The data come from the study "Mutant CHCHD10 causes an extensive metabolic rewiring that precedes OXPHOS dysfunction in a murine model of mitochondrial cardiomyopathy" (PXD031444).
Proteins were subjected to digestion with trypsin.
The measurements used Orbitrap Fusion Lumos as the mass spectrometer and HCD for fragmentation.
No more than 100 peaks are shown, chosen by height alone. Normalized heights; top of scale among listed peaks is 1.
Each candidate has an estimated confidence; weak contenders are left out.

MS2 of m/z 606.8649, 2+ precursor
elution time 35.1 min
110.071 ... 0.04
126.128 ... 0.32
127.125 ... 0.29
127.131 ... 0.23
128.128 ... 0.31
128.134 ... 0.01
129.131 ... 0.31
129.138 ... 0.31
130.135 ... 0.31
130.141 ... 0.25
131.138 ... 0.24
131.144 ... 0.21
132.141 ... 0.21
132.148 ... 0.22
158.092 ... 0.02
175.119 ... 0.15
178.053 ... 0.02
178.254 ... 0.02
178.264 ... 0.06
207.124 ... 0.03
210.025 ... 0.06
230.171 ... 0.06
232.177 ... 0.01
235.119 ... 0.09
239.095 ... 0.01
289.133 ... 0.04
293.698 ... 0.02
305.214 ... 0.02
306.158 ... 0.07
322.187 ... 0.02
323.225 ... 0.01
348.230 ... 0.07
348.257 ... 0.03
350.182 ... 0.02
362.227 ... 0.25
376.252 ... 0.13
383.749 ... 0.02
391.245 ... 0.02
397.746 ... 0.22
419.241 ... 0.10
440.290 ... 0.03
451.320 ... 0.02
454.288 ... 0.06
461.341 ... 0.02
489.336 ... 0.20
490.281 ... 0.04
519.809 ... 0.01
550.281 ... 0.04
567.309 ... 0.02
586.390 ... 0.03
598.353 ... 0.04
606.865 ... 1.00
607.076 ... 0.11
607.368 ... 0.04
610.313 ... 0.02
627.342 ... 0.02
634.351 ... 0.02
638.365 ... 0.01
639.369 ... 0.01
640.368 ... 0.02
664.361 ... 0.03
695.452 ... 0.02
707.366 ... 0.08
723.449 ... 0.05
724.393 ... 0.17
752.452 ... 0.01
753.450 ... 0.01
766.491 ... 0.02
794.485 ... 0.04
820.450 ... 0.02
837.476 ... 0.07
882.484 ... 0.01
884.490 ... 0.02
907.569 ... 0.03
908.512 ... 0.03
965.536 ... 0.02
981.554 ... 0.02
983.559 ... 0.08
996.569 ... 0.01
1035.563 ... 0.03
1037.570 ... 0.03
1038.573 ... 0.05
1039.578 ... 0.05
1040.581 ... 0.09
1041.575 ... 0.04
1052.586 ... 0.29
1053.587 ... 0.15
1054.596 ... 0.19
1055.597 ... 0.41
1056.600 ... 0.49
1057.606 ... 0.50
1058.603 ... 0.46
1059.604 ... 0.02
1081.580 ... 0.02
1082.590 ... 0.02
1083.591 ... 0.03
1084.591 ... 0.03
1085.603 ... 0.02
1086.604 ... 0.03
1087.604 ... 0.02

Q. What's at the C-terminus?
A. Arginine, symbol R.

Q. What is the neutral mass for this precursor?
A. The neutral mass is 1211.715 Da, from (m/z − 1.00728) × 2.

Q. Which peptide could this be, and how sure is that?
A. [+304.2071]-ALPHAIMR - 99%

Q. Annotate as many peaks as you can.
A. 175.119 y1 +R | 306.158 y2 +M | 419.241 y3 +I | 490.281 y4 +A | 627.342 y5 +H | 724.393 y6 +P | 837.476 y7 +L | 376.252 b1 +[+304.2071]-A | 489.336 b2 +L | 586.390 b3 +P | 723.449 b4 +H | 362.227 b4²⁺ | 794.485 b5 +A | 397.746 b5²⁺ | 907.569 b6 +I | 454.288 b6²⁺ | 519.809 b7²⁺ +M | 158.092 y1-NH3 | 289.133 y2-NH3 | 610.313 y5-NH3 | 707.366 y6-NH3 | 820.450 y7-NH3 | 348.257 a1 | 461.341 a2 | 695.452 a4 | 766.491 a5 | 598.353 prec-NH3²⁺ | 606.865 prec²⁺ | 322.187 HAI internal | 550.281 PHAIM internal | 110.071 H immonium | 305.214 whole tag | 126.128 reporter ion | 127.125 reporter ion | 127.131 reporter ion | 128.128 reporter ion | 128.134 reporter ion | 129.131 reporter ion | 129.138 reporter ion | 130.135 reporter ion | 130.141 reporter ion | 131.138 reporter ion | 131.144 reporter ion | 132.141 reporter ion | 132.148 reporter ion | 607.368 prec²⁺ iso1

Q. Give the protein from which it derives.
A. Actin, alpha skeletal muscle (Acta1, P68134), residues 172 to 179; number of other genes with the same peptide: 4.

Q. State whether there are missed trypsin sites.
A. None present.

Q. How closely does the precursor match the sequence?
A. Error in ppm: +1.6 (calculated m/z 606.8639).